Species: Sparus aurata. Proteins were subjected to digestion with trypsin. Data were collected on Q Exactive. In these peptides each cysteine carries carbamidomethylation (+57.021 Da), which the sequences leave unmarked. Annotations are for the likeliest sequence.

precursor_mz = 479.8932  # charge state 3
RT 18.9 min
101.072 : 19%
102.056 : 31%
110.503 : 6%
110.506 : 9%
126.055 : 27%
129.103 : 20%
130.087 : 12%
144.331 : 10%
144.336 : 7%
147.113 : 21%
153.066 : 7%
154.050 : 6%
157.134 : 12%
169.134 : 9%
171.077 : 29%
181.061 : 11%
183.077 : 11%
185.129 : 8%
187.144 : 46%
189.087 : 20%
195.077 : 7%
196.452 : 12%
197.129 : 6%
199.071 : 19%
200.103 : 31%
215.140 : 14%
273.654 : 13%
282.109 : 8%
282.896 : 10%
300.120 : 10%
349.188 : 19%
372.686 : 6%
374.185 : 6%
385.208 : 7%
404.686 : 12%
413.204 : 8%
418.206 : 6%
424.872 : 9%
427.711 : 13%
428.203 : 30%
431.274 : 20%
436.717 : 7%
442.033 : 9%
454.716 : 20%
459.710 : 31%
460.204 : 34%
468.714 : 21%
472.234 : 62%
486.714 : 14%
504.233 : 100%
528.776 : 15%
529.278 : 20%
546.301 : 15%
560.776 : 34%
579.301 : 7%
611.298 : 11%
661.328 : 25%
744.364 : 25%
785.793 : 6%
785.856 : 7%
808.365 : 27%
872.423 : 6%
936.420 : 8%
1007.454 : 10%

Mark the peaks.
y1 = 147.113; y3 = 431.274; y4 = 546.301; y4++ = 273.654; y5 = 661.328; y6 = 808.365; y6++ = 404.686; y7 = 936.420; y7++ = 468.714; y8 = 1007.454; y8++ = 504.233; y9++ = 560.776; y9+++ = 374.185; y10++ = 611.298; y1-H2O = 129.103; y1-NH3 = 130.087; y4-NH3 = 529.278; y6-CH4SO = 744.364; y6-CH4SO++ = 372.686; y7-CH4SO = 872.423; y7-CH4SO++ = 436.717; y7-H2O++ = 459.710; y7-NH3++ = 460.204; y8-CH4SO++ = 472.234; y9-CH4SO++ = 528.776; y10-CH4SO++ = 579.301; b2-H2O = 199.071; b3-H2O = 300.120; b4-H2O = 413.204; a1 = 102.056; a2 = 189.087; LA-CO internal = 157.134; LA internal = 185.129; TL-CO internal = 187.144; TL-H2O internal = 197.129; AQ internal = 200.103; TL internal = 215.140; immonium Q = 101.072

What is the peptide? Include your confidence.
ESTLAQM(ox)DDRQK (confidence 99%)